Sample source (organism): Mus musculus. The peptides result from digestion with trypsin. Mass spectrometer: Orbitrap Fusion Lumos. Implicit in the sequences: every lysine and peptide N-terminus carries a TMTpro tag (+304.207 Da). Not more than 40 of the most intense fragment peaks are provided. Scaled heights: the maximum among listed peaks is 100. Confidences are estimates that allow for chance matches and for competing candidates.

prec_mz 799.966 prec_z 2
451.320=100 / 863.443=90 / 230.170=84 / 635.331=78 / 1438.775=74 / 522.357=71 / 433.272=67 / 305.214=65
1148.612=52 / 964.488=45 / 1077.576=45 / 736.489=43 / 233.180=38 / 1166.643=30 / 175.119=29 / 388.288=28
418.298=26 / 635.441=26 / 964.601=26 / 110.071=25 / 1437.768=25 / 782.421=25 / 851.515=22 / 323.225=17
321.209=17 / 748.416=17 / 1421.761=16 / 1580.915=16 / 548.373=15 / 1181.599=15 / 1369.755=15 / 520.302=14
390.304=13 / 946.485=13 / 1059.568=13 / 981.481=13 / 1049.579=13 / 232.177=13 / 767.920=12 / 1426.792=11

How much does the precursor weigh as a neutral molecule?
1597.917 Da, from (m/z − 1.00728) × 2.

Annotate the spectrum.
451.320 [y1 +K], 522.357 [y2 +A], 635.441 [y3 +L], 736.489 [y4 +T], 851.515 [y5 +D], 964.601 [y6 +L], 433.272 [b1 +Q], 520.302 [b2 +S], 635.331 [b3 +D], 748.416 [b4 +L], 863.443 [b5 +D], 964.488 [b6 +T], 1077.576 [b7 +L], 1148.612 [b8 +A], 946.485 [b6-18], 1059.568 [b7-18], 1049.579 [a7], 305.214 [cleaved tag]

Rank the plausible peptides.
1. QSDLDTLAK [0.99]

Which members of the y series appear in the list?
y1, y2, y3, y4, y5 and y6.